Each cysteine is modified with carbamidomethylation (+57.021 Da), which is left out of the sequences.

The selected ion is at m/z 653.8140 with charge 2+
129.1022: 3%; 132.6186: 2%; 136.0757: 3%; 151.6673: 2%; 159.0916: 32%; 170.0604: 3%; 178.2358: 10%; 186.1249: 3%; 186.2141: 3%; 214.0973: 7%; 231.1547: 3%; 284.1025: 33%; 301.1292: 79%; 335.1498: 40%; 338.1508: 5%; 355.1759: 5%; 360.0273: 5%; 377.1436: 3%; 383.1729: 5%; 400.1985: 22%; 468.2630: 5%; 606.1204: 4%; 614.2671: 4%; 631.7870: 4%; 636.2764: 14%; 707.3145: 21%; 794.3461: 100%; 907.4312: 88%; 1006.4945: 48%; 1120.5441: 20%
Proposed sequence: WNVISASVDCR
Reliability: 0.99
Not ruled out: none close
PTMs: only the fixed ones | Elemental formula: C55H87N17O18S | Monoisotopic mass: 1305.6136 Da | Organism: Trichoplusia ni | Measured neutral mass: 1305.613 Da | Stretches of unproven order: S7-D9, C10-R11
Ion assignments:
ion	m/z
y_2	335.1498
y_5	636.2764
y_6	707.3145
y_7	794.3461
y_8	907.4312
y_9	1006.4945
y_10	1120.5441
b_2	301.1292
b_3	400.1985
b_2-NH3	284.1025
b_3-NH3	383.1729
imm W	159.0916

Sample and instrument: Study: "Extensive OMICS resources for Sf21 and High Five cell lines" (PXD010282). Species in the dataset: Spodoptera frugiperda and Trichoplusia ni. Sample conditions: strain: High Five; material: cells; extract: tryptic peptides, high pH reversed-phase prefractionated; method: MaxQuant Andromeda peak list, HCD FTMS. Peptides were generated by digestion with trypsin. The software merged each recognised isotope cluster into one peak at charge 1.